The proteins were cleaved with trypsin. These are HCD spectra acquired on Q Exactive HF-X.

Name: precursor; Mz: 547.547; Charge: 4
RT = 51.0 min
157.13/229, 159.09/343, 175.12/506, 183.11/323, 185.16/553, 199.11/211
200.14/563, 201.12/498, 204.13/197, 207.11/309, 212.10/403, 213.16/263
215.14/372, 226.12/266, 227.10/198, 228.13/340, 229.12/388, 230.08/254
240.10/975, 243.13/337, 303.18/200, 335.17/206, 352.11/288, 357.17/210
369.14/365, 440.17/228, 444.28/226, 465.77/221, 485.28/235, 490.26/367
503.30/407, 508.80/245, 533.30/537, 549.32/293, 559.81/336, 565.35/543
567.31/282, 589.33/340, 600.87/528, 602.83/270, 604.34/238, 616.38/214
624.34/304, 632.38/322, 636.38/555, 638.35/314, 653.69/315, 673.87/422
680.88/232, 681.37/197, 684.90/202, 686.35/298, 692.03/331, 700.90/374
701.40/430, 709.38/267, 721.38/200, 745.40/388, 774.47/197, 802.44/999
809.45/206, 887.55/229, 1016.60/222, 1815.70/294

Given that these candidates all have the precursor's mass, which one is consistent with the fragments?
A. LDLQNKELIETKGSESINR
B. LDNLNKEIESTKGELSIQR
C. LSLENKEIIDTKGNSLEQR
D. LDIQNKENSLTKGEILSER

B, peptide LDNLNKEIESTKGELSIQR. b and y ions that find a matching peak: 6 for A, 14 for B, 4 for C and 7 for D.

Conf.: 0.99
Fragment matches:
  175.12 y1
  201.12 a2
  229.12 b2
  303.18 y2
  465.77 y8++
  485.28 y4-H2O
  503.30 y4
  559.81 y10++
  616.38 y5
  624.34 y11++
  653.69 y17+++
  680.88 y12++
  681.37 b6-NH3
  692.03 y18+++
  745.40 y13++
  802.44 y7
  809.45 y14++